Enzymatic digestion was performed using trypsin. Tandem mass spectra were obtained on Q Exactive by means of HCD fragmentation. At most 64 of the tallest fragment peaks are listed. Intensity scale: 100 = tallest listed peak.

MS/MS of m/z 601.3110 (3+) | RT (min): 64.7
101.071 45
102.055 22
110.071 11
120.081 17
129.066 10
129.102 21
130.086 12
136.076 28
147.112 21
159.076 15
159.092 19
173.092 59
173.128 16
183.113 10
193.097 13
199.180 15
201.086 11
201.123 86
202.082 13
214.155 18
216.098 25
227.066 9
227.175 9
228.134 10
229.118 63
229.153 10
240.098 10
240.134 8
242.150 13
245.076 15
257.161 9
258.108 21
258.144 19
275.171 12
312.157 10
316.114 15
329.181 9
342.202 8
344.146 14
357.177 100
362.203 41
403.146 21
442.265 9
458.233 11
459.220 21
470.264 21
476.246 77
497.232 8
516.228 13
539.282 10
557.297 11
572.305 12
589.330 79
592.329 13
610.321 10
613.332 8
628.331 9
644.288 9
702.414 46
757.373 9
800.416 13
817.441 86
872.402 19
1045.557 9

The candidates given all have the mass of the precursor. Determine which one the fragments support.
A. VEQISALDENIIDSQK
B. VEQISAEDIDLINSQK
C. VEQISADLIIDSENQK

Answer: B

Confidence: 0.99
Ions assigned: 101.071 (imm. Q), 102.055 (imm. E), 129.102 (y1-18), 130.086 (y1-17), 147.112 (y1), 159.076 (internal SA), 173.092 (y3-17(2+)), 199.180 (internal LI-28), 201.086 (internal AE), 201.123 (a2), 202.082 (internal NS), 214.155 (internal QI-28), 216.098 (internal SQ), 227.066 (internal ED-18), 227.175 (internal LI), 228.134 (internal IN), 229.118 (b2), 240.098 (internal EQ-18), 242.150 (internal QI), 245.076 (internal ED), 257.161 (y2-18), 258.108 (internal EQ), 258.144 (y2-17), 275.171 (y2), 316.114 (internal AED), 329.181 (a3), 342.202 (internal IDL), 344.146 (internal DID), 357.177 (b3), 362.203 (y3), 403.146 (internal SAED), 442.265 (a4), 458.233 (y4-18), 459.220 (y4-17), 470.264 (b4), 476.246 (y4), 539.282 (b5-18), 557.297 (b5), 572.305 (y5-17), 589.330 (y5), 610.321 (b6-18), 628.331 (b6), 702.414 (y6), 757.373 (b7), 800.416 (y7-17), 817.441 (y7), 872.402 (b8), 1045.557 (y9)